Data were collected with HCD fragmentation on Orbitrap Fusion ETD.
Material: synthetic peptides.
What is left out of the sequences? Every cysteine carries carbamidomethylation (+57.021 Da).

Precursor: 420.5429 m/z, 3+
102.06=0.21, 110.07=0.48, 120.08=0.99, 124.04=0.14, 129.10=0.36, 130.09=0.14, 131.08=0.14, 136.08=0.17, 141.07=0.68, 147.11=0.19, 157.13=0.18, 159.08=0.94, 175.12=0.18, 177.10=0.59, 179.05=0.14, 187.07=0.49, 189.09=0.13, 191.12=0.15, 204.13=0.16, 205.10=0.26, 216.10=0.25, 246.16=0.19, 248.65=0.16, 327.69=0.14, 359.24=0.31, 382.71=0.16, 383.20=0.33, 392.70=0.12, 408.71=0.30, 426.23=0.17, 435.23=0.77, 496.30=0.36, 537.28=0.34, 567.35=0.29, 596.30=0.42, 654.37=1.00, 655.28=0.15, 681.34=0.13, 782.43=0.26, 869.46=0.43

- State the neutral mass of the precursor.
  First m/z − 1.00728, then × 3: 1258.607 Da.

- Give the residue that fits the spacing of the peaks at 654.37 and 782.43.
  The two peaks differ by 128.06; this matches glutamine (Q), residue mass 128.06.

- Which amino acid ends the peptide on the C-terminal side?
  Arginine, R.

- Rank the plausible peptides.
    GEGFSQSAHLAR (very high)

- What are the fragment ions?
  y1 = 175.12, y2 = 246.16, y3 = 359.24, y4 = 496.30, y4++ = 248.65, y6 = 654.37, y6++ = 327.69, y7 = 782.43, y8 = 869.46, y8++ = 435.23, y10++ = 537.28, b2 = 187.07, y7-H2O++ = 382.71, y7-NH3++ = 383.20, y8-H2O++ = 426.23, a2 = 159.08, a3 = 216.10, internal GF-CO = 177.10, internal GF = 205.10, immonium E = 102.06, immonium H = 110.07, immonium F = 120.08

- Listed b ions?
  b2.